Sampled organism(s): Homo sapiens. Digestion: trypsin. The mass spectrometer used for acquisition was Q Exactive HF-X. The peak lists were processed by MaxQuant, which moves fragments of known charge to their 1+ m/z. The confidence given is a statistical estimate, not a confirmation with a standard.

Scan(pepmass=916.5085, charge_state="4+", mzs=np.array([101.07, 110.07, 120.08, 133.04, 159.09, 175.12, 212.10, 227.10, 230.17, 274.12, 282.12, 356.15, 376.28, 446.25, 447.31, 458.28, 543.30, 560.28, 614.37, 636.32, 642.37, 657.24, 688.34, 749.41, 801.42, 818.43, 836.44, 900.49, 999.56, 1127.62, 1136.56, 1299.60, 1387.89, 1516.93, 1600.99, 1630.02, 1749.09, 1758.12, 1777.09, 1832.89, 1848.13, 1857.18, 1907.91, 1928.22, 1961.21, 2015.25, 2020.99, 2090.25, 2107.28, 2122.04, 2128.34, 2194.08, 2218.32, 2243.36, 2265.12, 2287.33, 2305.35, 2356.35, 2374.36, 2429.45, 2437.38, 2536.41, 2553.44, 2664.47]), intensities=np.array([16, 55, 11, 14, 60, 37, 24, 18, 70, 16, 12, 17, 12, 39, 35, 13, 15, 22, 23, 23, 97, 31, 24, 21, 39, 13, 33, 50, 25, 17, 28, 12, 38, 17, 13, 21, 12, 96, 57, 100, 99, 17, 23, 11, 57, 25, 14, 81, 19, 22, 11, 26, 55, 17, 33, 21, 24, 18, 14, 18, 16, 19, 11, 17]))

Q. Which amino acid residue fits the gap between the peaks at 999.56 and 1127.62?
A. The gap is 128.06, which matches glutamine (Q), residue mass 128.06.

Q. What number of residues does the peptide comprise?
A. It contains 27 residues.

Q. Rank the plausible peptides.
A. (+229.16)-ATK(+229.16)VGK(+229.16)DELFALEQSC(+57.02)AQVVLQAANER
Certainty: 0.99

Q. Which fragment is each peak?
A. 101.07 = immonium Q, 120.08 = immonium F, 133.04 = immonium C(cam), 175.12 = y1, 230.17 = tag ion, 560.28 = y5, 688.34 = y6, 801.42 = y7, 900.49 = y8, 999.56 = y9, 1127.62 = y10, 1387.89 = b7, 1516.93 = b8, 1630.02 = b9, 1749.09 = a10, 1777.09 = b10, 1848.13 = b11, 1961.21 = b12, 2090.25 = b13, 2218.32 = b14, 2287.33 = b15-H2O, 2305.35 = b15, 2536.41 = b17, 2664.47 = b18

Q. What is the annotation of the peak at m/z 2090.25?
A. The m/z 2090.25 peak is b13, meaning the first 13 residues (ATKVGKDELFALE), charge 1+.

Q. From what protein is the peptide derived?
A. Fascin (FSCN1, Q16658), residues 245 to 271.